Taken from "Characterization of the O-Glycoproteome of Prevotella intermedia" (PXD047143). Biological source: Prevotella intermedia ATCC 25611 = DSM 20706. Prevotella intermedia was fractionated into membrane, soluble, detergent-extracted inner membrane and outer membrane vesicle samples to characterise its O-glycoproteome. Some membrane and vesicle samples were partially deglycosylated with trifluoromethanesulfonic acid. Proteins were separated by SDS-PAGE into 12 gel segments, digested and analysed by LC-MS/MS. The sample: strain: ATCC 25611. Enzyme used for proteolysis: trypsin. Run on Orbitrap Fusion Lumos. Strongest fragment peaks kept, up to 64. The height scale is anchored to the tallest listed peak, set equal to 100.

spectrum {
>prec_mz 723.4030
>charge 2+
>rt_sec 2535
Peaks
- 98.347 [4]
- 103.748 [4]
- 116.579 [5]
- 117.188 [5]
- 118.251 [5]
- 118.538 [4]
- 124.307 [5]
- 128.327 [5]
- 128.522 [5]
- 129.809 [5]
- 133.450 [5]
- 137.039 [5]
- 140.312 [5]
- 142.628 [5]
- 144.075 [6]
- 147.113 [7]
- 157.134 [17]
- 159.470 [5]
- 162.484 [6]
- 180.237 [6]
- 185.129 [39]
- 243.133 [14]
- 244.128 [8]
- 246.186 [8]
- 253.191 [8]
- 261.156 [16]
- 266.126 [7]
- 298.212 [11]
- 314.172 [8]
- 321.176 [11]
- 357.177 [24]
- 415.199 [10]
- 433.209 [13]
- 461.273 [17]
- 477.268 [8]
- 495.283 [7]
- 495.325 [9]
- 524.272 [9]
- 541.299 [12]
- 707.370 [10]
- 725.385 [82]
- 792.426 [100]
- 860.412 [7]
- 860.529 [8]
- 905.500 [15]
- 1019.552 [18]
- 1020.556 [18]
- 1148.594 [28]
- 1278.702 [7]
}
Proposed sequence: LALENLPAYTVNK (prob. 0.99)
Modifications: none
Chemical formula: C66H108N16O20
Precursor mass error: -0.8 ppm
Matched intensity: 56%
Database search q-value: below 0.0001
Measured neutral mass: 1444.791 Da
What each peak is: y1 at 147.113, a2 at 157.134, b2 at 185.129, internal LE at 243.133, y2-17 at 244.128, y2 at 261.156, b3 at 298.212, internal ALE at 314.172, internal LEN at 357.177, internal PAYT at 433.209, y4 at 461.273, b5-17 at 524.272, b5 at 541.299, y7 at 792.426, y9 at 1019.552, y9 13C at 1020.556, y10 at 1148.594